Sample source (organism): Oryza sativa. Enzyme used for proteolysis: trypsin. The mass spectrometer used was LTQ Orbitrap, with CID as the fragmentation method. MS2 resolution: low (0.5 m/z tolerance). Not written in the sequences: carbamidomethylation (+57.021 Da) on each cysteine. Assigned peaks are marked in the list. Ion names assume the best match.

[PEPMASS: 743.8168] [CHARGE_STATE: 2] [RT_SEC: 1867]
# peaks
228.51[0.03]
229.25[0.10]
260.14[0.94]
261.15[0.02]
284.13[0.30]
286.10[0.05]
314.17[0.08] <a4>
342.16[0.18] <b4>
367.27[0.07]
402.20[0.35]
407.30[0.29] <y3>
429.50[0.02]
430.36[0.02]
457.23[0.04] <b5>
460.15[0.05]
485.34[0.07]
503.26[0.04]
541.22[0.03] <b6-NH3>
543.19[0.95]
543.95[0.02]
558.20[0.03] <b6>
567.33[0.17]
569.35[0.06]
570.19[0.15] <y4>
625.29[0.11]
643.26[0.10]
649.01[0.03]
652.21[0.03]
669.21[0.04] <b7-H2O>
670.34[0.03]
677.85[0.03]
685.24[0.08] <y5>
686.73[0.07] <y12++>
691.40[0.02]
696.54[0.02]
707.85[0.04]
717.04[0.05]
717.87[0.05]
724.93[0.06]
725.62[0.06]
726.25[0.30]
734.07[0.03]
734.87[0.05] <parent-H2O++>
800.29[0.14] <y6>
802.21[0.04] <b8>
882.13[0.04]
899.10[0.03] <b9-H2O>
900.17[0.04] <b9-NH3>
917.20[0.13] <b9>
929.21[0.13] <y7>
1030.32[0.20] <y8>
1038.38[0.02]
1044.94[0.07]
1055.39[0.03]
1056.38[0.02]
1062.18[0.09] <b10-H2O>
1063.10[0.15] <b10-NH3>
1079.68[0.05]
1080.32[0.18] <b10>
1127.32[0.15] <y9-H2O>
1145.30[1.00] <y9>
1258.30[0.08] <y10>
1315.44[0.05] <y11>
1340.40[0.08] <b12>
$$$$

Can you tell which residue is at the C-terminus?
Lysine [K].

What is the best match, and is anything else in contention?
NGGIDTEDDYPYK (99%)